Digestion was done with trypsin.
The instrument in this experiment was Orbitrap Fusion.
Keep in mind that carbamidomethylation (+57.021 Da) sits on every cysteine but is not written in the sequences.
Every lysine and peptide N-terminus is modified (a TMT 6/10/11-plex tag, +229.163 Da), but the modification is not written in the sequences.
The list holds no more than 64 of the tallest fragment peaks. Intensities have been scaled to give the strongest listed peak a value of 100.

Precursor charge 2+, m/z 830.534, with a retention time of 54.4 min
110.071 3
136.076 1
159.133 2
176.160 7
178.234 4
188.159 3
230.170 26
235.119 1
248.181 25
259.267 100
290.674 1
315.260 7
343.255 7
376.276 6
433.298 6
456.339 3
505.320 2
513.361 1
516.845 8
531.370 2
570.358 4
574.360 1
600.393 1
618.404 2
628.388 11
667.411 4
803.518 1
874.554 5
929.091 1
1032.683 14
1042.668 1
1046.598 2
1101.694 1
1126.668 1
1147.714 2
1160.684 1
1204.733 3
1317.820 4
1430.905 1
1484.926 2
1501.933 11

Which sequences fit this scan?
ILGN[Deamidated]GKLEK
ID confidence: 99%

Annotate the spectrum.
376.276: y1 +K; 505.320: y2 +E; 618.404: y3 +L; 1032.683: y5 +GK; 516.845: y5(2+); 1147.714: y6 +N[Deamidated]; 574.360: y6(2+); 1204.733: y7 +G; 1317.820: y8 +L; 343.255: b1 +I; 456.339: b2 +L; 513.361: b3 +G; 628.388: b4 +N[Deamidated]; 1042.668: b6 +GK; 600.393: y3-H2O; 315.260: a1; 230.170: whole tag